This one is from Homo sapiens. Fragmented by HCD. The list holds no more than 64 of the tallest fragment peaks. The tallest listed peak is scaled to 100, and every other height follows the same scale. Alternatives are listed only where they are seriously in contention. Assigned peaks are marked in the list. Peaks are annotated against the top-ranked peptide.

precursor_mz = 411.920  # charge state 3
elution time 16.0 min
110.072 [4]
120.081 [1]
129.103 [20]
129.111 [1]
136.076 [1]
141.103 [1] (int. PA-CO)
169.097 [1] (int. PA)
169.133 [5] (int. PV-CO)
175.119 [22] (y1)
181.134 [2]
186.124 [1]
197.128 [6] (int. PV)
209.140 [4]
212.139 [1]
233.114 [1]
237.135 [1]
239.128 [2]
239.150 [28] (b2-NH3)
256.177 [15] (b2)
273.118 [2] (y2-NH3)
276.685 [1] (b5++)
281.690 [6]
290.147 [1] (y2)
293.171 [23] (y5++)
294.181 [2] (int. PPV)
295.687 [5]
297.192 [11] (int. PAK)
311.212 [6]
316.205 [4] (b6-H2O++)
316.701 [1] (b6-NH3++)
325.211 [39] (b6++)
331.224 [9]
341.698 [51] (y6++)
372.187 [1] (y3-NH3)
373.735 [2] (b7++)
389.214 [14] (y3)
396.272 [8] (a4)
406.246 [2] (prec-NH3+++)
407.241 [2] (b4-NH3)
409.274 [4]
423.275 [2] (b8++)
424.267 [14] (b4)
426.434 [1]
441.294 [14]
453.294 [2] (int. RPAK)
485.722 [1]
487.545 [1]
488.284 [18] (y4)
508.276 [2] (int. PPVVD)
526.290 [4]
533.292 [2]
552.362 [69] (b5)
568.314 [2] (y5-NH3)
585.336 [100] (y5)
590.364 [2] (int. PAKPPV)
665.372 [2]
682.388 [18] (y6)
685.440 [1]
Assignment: VRPAKPPVVDR (high, 99%)
Modified residues: none
Theoretical neutral mass: 1232.7353 Da
Share of listed intensity explained: 83%
Protein: STAM-binding protein (STAMBP, O95630)
Protein positions: 225-235
Precursor neutral mass: 1232.738 Da
Stretches of unproven order: V1-R2, P3-A4